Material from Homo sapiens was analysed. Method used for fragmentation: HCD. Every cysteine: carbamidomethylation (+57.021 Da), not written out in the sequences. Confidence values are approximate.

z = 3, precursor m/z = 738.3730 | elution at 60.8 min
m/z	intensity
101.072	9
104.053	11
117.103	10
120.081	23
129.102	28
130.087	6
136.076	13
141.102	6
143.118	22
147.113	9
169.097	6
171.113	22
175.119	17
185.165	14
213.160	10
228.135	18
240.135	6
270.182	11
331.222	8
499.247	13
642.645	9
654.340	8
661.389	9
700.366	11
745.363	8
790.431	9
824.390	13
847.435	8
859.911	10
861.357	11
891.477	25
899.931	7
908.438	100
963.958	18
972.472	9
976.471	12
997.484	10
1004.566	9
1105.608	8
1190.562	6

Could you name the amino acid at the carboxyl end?
R, that is, arginine.

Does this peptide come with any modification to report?
No, none to report.

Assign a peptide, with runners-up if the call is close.
GLVQPASATLYDYYNPERR (99%)

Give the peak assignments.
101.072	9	immonium Q
104.053	11	?
117.103	10	?
120.081	23	?
129.102	28	?
130.087	6	?
136.076	13	immonium Y
141.102	6	int. PA-CO
143.118	22	a2
147.113	9	?
169.097	6	int. PA
171.113	22	b2
175.119	17	y1
185.165	14	int. LV-CO
213.160	10	int. LV
228.135	18	int. VQ
240.135	6	?
270.182	11	b3
331.222	8	y2
499.247	13	y7^2
642.645	9	?
654.340	8	?
661.389	9	?
700.366	11	?
745.363	8	y11^2
790.431	9	?
824.390	13	y13^2
847.435	8	?
859.911	10	y14^2
861.357	11	?
891.477	25	?
899.931	7	y15-NH3^2
908.438	100	y15^2
963.958	18	y16-NH3^2
972.472	9	y16^2
976.471	12	?
997.484	10	y7
1004.566	9	?
1105.608	8	?
1190.562	6	?

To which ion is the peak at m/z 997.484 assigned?
The peak at m/z 997.484 is y7: the last 7 residues (YYNPERR), charge 1+.

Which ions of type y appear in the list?
y1, y2, y7, y11, y13, y14, y15 and y16.

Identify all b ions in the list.
b2 and b3.